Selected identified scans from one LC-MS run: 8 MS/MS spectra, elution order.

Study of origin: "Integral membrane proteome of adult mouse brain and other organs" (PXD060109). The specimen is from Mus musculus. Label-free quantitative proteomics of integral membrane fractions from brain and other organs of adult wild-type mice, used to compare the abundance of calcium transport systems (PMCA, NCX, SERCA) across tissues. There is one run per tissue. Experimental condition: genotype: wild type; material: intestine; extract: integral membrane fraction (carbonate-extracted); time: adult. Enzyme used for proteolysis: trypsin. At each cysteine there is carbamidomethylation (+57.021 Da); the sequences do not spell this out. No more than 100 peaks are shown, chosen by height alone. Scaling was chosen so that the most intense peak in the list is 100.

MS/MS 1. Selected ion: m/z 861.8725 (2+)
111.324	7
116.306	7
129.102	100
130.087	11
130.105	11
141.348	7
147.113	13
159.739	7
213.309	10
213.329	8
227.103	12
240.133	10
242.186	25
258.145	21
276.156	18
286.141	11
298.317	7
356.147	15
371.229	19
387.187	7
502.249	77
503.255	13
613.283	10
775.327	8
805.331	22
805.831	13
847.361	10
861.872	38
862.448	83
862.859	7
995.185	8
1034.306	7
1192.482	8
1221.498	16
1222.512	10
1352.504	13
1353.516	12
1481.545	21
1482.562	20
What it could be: {"LKECEDTSEEPEEK": "99%"}
Ion assignments: y1 = 147.113, y2 = 276.156, y4 = 502.249, y7 = 847.361, y10 = 1192.482, y11 = 1352.504, y12 = 1481.545, y13++ = 805.331, b2 = 242.186, b3 = 371.229, b6 = 775.327, b10 = 1221.498, y1-H2O = 129.102, y1-NH3 = 130.087, y2-H2O = 258.145, y3-H2O = 387.187, y5-H2O = 613.283, parent++ = 861.872, int(EP) = 227.103, int(EEP) = 356.147, y1-H2O 13C = 130.105, y4 13C = 503.255, y13++ 13C = 805.831, y11 13C = 1353.516

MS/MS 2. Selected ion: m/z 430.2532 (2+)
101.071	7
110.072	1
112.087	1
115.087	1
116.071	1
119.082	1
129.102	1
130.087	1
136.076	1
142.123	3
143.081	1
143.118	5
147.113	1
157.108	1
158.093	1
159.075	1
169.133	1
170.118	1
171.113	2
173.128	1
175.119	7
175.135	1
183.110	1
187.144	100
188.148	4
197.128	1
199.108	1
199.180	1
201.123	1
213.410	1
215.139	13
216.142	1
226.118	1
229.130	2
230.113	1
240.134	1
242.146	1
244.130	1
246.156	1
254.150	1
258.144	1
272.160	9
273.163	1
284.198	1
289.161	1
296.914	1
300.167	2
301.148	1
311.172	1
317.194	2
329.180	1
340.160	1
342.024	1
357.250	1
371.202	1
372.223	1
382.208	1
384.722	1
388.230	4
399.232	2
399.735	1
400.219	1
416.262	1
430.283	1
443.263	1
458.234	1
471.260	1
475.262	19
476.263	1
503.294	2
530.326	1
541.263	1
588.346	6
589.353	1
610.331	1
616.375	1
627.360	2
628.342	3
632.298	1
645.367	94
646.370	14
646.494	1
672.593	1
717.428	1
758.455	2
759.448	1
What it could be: {"TIGLSAAAR": "99%"}
Ion assignments: y1 = 175.119, y2 = 246.156, y3 = 317.194, y4 = 388.230, y5 = 475.262, y6 = 588.346, y7 = 645.367, y8 = 758.455, b2 = 215.139, b3 = 272.160, y1-H2O = 157.108, y1-NH3 = 158.093, y2-NH3 = 229.130, y3-NH3 = 300.167, y4-NH3 = 371.202, y5-NH3 = 458.234, y7-H2O = 627.360, y7-NH3 = 628.342, b2-H2O = 197.128, b3-H2O = 254.150, a2 = 187.144, int(AA-CO) = 115.087, int(AA) = 143.081, int(IG-CO) = 143.118, int(SA) = 159.075, int(IG) = 171.113, int(LS-CO) = 173.128, int(LS) = 201.123, int(SAA) = 230.113, int(GLS-H2O) = 240.134, int(GLS) = 258.144, int(IGL) = 284.198, int(SAAA) = 301.148, int(GLSA) = 329.180, immonium R-NH3 = 112.087, a2 13C = 188.148, b2 13C = 216.142, b3 13C = 273.163, y5 13C = 476.263, y6 13C = 589.353, y7 13C = 646.370

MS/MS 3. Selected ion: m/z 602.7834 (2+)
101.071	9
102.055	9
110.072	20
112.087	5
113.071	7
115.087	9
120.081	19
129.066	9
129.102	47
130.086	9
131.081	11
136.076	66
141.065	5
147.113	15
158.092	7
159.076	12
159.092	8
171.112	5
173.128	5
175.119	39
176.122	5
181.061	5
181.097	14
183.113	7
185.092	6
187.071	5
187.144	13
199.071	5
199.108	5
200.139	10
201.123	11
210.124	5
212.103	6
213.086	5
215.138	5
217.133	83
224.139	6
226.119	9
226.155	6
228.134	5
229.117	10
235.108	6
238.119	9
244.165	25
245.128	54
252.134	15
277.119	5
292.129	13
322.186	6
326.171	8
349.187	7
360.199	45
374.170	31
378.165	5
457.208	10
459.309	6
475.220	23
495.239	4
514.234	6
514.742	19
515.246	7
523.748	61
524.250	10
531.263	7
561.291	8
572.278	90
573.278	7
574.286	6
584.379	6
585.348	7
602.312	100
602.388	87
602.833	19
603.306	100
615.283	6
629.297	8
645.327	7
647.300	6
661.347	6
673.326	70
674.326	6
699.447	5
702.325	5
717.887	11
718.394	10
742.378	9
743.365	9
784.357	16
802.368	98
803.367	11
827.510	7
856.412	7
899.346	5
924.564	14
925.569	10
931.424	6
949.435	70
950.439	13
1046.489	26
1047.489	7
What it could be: {"GTPFETPDQGR": "99%"}
Ion assignments: y1 = 175.119, y3 = 360.199, y5 = 572.278, y6 = 673.326, y7 = 802.368, y8 = 949.435, y9 = 1046.489, y9++ = 523.748, b2 = 159.076, y1-NH3 = 158.092, y7-H2O = 784.357, y8-H2O = 931.424, y9-H2O++ = 514.742, b2-H2O = 141.065, b3-H2O = 238.119, b5-H2O = 514.234, a2 = 131.081, a3 = 228.134, int(TP-CO) = 171.112, int(TP-H2O) = 181.097, int(PD-CO) = 185.092, int(TP) = 199.108, int(PD) = 213.086, int(PF-CO) = 217.133, int(PF) = 245.128, int(FE) = 277.119, int(PFE) = 374.170, int(FET) = 378.165, int(TPFE) = 475.220, immonium Q = 101.071, immonium E = 102.055, immonium R-NH3 = 112.087, immonium F = 120.081, y1 13C = 176.122, y9-H2O++ 13C = 515.246, y9++ 13C = 524.250, y5 13C = 573.278, y6 13C = 674.326, y7 13C = 803.367, y8 13C = 950.439, y9 13C = 1047.489

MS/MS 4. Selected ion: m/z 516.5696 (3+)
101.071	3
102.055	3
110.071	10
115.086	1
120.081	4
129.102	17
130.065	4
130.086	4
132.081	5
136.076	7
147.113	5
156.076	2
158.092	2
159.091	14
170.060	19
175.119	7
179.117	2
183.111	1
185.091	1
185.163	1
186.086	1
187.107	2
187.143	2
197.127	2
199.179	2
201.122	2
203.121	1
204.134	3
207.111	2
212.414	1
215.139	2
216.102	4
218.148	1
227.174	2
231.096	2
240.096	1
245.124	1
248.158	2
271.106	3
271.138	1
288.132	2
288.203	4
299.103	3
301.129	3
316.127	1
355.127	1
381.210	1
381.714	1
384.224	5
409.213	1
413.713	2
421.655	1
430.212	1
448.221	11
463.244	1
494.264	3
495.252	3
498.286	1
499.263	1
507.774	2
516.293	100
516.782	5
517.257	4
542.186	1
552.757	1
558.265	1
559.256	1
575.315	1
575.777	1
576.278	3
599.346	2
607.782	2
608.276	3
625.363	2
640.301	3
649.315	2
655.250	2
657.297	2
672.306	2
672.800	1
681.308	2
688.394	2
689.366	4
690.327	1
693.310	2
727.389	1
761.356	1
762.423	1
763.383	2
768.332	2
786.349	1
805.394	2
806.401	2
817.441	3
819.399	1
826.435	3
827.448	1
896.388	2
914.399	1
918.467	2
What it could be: {"WEQDYHLQPM(+15.99)GK": "99%"}
Ion assignments: y1 = 147.113, y2 = 204.134, y4 = 448.221, y5 = 576.278, y6 = 689.366, y7 = 826.435, y7++ = 413.713, y8++ = 495.252, y9++ = 552.757, y11++ = 681.308, b2 = 316.127, y1-H2O = 129.102, y1-NH3 = 130.086, y2-NH3 = 187.107, y4-CH4SO = 384.224, y4-H2O = 430.212, y4-NH3++ = 216.102, y5-NH3 = 559.256, y6-CH4SO = 625.363, y7-CH4SO = 762.423, y7-CH4SO++ = 381.714, y8-CH4SO++ = 463.244, y10-H2O++ = 607.782, y10-NH3++ = 608.276, y11-H2O++ = 672.306, b4-NH3 = 542.186, b6-NH3++ = 421.655, a2 = 288.132, immonium Q = 101.071, immonium E = 102.055, immonium H = 110.071, immonium Y = 136.076, immonium W = 159.091

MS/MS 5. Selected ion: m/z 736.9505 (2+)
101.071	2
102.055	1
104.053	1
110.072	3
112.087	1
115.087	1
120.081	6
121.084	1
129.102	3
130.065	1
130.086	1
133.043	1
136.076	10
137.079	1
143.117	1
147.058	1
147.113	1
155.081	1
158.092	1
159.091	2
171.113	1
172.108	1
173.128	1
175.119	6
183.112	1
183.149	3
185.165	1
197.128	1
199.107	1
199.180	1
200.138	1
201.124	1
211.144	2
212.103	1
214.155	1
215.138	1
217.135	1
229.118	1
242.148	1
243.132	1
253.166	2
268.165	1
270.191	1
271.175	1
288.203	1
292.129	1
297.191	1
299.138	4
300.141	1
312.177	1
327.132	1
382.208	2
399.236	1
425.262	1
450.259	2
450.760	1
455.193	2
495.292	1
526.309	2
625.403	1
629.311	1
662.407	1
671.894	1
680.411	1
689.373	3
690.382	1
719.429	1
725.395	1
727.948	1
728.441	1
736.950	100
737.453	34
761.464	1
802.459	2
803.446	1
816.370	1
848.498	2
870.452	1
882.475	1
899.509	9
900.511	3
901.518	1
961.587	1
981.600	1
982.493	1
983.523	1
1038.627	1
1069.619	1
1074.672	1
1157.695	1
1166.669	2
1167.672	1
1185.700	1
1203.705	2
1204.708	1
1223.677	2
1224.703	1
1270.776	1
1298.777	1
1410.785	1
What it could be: {"LRELLSVGLGFLR": "99%"}
Ion assignments: y1 = 175.119, y2 = 288.203, y6 = 662.407, y7 = 761.464, y8 = 848.498, y9 = 961.587, y10 = 1074.672, y11 = 1203.705, y12++ = 680.411, b2 = 270.191, b3 = 399.236, b5 = 625.403, b9 = 981.600, b10 = 1038.627, b11 = 1185.700, b12 = 1298.777, y1-NH3 = 158.092, y2-NH3 = 271.175, y12-NH3++ = 671.894, b2-NH3 = 253.166, b3-NH3 = 382.208, b4-NH3 = 495.292, parent-H2O++ = 727.948, parent-NH3++ = 728.441, parent++ = 736.950, immonium E = 102.055, immonium R-NH3 = 112.087, immonium F = 120.081, immonium F 13C = 121.084, parent++ 13C = 737.453, y11 13C = 1204.708

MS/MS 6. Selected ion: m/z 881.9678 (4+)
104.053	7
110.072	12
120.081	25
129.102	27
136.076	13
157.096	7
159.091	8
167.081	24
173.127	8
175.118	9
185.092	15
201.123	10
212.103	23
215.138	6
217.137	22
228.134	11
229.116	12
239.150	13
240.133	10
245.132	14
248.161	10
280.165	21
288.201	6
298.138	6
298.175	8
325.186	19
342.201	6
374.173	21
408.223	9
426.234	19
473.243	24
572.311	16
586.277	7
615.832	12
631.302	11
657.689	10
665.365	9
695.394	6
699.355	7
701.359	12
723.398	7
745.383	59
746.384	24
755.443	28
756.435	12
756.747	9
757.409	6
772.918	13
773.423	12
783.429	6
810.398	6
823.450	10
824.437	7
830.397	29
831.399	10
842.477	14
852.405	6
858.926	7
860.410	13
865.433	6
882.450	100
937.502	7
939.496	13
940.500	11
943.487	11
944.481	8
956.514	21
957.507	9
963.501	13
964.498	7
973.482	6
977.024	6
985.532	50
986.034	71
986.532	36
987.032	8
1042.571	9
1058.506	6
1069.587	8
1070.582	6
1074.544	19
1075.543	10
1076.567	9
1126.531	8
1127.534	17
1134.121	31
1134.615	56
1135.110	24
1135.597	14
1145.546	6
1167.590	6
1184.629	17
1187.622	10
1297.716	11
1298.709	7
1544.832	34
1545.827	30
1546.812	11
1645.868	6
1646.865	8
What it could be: {"MIEVVEEIDSIPSLPNLTPLFITIDPERDTK": "99%"}
Ion assignments: y2 = 248.161, y6 = 745.383, y7 = 860.410, y8 = 973.482, y9 = 1074.544, y10 = 1187.622, y13 = 1544.832, y13++ = 772.918, y14 = 1645.868, y14++ = 823.450, y17++ = 985.532, y20++ = 1134.121, b2 = 245.132, b3 = 374.173, b4 = 473.243, b5 = 572.311, b6 = 701.359, b7 = 830.397, b8 = 943.487, b9 = 1058.506, b10 = 1145.546, y1-H2O = 129.102, y5-NH3 = 631.302, y17-NH3++ = 977.024, b10-H2O = 1127.534, a2 = 217.137, int(SIP-H2O) = 280.165, int(SIP) = 298.175, int(LPN) = 325.186, int(IEV) = 342.201, int(PNLT) = 426.234, immonium M = 104.053, immonium F = 120.081, y6 13C = 746.384, y13++ 13C = 773.423, b7 13C = 831.399, y17++ 13C = 986.034, y17++ 13C2 = 986.532, y17++ 13C3 = 987.032, y9 13C = 1075.543, y20++ 13C = 1134.615, y20++ 13C2 = 1135.110, y13 13C = 1545.827, y14 13C = 1646.865

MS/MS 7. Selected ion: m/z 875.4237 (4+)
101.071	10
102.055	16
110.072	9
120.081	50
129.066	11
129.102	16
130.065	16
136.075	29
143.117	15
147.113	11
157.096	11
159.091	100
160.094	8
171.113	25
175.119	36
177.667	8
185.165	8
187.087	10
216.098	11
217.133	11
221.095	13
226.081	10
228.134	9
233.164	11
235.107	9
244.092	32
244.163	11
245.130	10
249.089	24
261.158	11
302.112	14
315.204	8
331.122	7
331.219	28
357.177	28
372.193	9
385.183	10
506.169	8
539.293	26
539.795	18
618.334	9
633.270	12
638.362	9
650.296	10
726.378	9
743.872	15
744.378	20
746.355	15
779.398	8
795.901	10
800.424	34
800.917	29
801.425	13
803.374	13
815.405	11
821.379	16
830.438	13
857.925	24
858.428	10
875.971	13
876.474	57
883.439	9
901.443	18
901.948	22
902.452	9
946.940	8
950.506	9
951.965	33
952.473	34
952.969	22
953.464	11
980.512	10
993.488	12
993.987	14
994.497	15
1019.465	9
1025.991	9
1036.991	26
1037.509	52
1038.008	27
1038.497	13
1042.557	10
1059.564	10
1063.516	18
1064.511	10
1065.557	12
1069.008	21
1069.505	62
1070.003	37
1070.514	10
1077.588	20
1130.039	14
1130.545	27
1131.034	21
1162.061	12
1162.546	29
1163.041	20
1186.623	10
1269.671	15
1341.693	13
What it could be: {"M(+15.99)TPFSAIGLELWSM(+15.99)TSDIFFDNFIISGDRR": "90%"}
Ion assignments: y1 = 175.119, y2 = 331.219, y9 = 1077.588, y9++ = 539.293, y12++ = 743.872, y13++ = 800.424, y14++ = 857.925, y15++ = 901.443, y16++ = 951.965, y18++ = 1069.008, y19++ = 1162.061, b2 = 249.089, b8 = 821.379, b10 = 1063.516, y9-H2O = 1059.564, y19-CH4SO++ = 1130.039, b6-H2O = 633.270, b7-H2O = 746.355, b8-H2O = 803.374, a2 = 221.095, immonium E = 102.055, immonium F = 120.081, immonium W = 159.091, immonium W 13C = 160.094, y9++ 13C = 539.795, y12++ 13C = 744.378, y14++ 13C = 858.428, y15++ 13C = 901.948, y15++ 13C2 = 902.452, y16++ 13C = 952.473, y16++ 13C2 = 952.969, y16++ 13C3 = 953.464, b10 13C = 1064.511, y19-CH4SO++ 13C = 1130.545

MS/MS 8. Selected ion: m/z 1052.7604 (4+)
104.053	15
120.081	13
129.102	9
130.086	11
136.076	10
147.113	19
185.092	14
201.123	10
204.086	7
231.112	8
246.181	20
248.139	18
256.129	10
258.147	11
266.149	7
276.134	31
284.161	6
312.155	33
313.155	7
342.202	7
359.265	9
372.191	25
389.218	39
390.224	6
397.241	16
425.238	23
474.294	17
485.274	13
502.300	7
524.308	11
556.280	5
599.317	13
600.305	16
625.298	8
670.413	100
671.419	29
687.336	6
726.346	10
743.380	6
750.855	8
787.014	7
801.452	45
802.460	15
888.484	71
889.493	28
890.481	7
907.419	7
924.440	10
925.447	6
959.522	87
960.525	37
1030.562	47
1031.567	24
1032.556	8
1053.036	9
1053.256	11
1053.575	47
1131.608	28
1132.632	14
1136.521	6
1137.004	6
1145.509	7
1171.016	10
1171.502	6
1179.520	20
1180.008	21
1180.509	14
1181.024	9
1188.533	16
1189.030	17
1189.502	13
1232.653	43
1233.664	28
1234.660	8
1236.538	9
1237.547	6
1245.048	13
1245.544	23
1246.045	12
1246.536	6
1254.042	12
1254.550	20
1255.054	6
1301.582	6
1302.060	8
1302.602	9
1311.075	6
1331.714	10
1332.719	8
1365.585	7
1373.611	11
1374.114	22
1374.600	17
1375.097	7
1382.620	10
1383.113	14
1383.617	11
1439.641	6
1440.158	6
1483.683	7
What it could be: {"QFLLDSGYFSDNILCHFCASMISGLVTTAASMPVDIVK": "99%"}
Ion assignments: y1 = 147.113, y2 = 246.181, y3 = 359.265, y4 = 474.294, y6 = 670.413, y7 = 801.452, y8 = 888.484, y9 = 959.522, y10 = 1030.562, y11 = 1131.608, y12 = 1232.653, y13 = 1331.714, b2 = 276.134, b3 = 389.218, b4 = 502.300, b8 = 924.440, b20++ = 1188.533, b21++ = 1254.042, b24++ = 1382.620, y1-H2O = 129.102, y1-NH3 = 130.086, b3-NH3 = 372.191, b4-NH3 = 485.274, b5-H2O = 599.317, b5-NH3 = 600.305, b6-NH3 = 687.336, b8-NH3 = 907.419, b13-NH3 = 1483.683, b20-H2O++ = 1179.520, b21-H2O++ = 1245.048, b22-H2O++ = 1301.582, b22-NH3++ = 1302.060, b24-H2O++ = 1373.611, a2 = 248.139, int(IS) = 201.123, int(PVD) = 312.155, int(LLD) = 342.202, int(PVDI) = 425.238, int(PVDIV) = 524.308, immonium M = 104.053, immonium F = 120.081, immonium Y = 136.076, b3 13C = 390.224, y6 13C = 671.419, y7 13C = 802.460, y8 13C = 889.493, b8 13C = 925.447, y9 13C = 960.525, y10 13C = 1031.567, b20++ 13C = 1189.030, y12 13C = 1233.664, y12 13C2 = 1234.660, b21-H2O++ 13C = 1245.544, b21-H2O++ 13C2 = 1246.045, b21-H2O++ 13C3 = 1246.536, b21++ 13C = 1254.550, b21++ 13C2 = 1255.054, y13 13C = 1332.719, b24-H2O++ 13C = 1374.114, b24++ 13C = 1383.113, b24++ 13C2 = 1383.617